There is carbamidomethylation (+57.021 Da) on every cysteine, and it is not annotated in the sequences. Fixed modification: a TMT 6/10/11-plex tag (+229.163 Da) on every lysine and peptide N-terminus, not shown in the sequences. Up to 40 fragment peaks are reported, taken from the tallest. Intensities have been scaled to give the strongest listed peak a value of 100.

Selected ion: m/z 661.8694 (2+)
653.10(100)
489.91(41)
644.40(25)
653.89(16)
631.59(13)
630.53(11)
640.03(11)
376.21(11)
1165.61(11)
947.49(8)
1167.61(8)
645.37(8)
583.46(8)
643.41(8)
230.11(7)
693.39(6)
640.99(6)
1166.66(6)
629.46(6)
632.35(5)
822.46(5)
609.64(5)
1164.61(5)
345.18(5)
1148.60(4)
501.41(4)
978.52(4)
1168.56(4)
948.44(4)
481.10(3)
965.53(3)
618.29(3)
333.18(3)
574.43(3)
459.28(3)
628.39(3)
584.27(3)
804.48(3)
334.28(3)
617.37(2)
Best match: DRETSEK
Reliability: 0.95
Close rivals: none
Modifications: only the fixed ones
Formula: C49[13C]8H97N13[15N]2O20
Mass error: -0.1 ppm
Source protein: Isoform 10 of Sickle tail protein homolog (KIAA1217, Q5T5P2-10)
Residues: 556-562
Protein's organism: Homo sapiens
Measured neutral mass: 1321.724 Da
Order not shown by the fragments: T4-E6
What each peak is:
parent-H2O++: 653.10
y6++: 489.91
b3: 630.53
y1: 376.21
b6: 947.49
y4: 693.39
y5: 822.46
b1: 345.18
b2: 501.41
y6: 978.52
b6 isotope: 948.44
y3-H2O: 574.43
y5-H2O: 804.48

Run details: Sample organism: Homo sapiens. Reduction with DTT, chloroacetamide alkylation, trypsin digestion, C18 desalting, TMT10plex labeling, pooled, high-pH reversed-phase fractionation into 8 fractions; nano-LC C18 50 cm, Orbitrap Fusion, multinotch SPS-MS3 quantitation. Proteins were digested with trypsin. Instrument and fragmentation method: Orbitrap Fusion, CID. Low-resolution MS/MS; allow 0.5 m/z on fragment masses.